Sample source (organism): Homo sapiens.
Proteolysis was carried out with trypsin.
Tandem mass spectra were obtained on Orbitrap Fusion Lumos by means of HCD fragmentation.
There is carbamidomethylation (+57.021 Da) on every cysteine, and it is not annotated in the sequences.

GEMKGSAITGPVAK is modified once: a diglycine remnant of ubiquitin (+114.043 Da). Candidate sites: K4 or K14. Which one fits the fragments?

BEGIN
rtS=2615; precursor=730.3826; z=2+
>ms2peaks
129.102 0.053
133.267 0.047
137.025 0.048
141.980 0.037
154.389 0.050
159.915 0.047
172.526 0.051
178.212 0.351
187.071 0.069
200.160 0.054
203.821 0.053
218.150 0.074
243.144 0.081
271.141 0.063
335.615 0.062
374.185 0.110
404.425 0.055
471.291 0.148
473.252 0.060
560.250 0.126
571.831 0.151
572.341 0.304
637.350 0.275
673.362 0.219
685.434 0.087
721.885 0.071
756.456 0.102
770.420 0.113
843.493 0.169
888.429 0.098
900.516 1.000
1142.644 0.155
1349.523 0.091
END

Modified at K4: GEMK[+114.0429]GSAITGPVAK. Ion(s) y6 at 572.341, y9 at 843.493 and y10 at 900.516: match for K4, no match for K14.

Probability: 0.99
Fragment assignments:
- y10, 900.516
- y6, 572.341
- y12^2, 637.350
- y9, 843.493
- y11, 1142.644
- y11^2, 571.831
- y5, 471.291
- b4, 560.250
- internal MK[+114.0429], 374.185
- y8, 756.456
- b8, 888.429
- y7, 685.434
- y2, 218.150
- b2, 187.071
- y1-H2O, 129.102